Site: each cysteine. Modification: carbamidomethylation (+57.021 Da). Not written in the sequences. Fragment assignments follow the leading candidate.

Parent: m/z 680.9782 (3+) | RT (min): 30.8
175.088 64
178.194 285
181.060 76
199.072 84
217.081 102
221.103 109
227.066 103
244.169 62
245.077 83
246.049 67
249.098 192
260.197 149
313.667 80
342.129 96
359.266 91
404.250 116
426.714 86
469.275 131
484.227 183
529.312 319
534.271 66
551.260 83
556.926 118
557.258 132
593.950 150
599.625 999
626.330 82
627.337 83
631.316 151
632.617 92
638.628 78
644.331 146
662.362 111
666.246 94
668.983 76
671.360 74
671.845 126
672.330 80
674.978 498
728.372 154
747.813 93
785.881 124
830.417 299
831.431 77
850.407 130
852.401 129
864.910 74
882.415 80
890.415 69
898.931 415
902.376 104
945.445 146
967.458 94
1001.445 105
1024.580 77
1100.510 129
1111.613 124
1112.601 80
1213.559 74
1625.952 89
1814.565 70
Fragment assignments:
y(2): 244.17
y(4): 529.31
y(5): 644.33
y(6): 830.42
y(7): 945.45
y(11)(2+): 728.37
y(12)(2+): 785.88
y(13)(2+): 850.41
y(14)(2+): 898.93
y(14)(3+): 599.63
b(2): 245.08
b(3): 342.13
b(8): 967.46
b(8)(2+): 484.23
y(5)-H2O: 626.33
y(5)-H2O(2+): 313.67
y(14)-NH3(2+): 890.42
b(2)-H2O: 227.07
b(12)-H2O(2+): 747.81
a(2): 217.08
parent-H2O(3+): 674.98
Candidate: EDPEDRKPEDWDERPK
Confidence in the match: confident, 99%
Mods: none
Elemental formula: C86H129N25O33
Calculated mass: 2039.9185 Da
Error: -2.8 ppm
Bond coverage: 10 of 15
Source protein: Calnexin (CANX, P27824)
Position in protein: 277-292
Observed mass: 2039.913 Da
Termini: one end was not made by the enzyme

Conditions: Sampled organism(s): Homo sapiens. Sample conditions: material: retinal pigment epithelium, organelle-enriched fraction; clinical group: no AMD (Minnesota Grading System stage 1). The sample was digested using trypsin. The mass spectrometer was Orbitrap Fusion Lumos.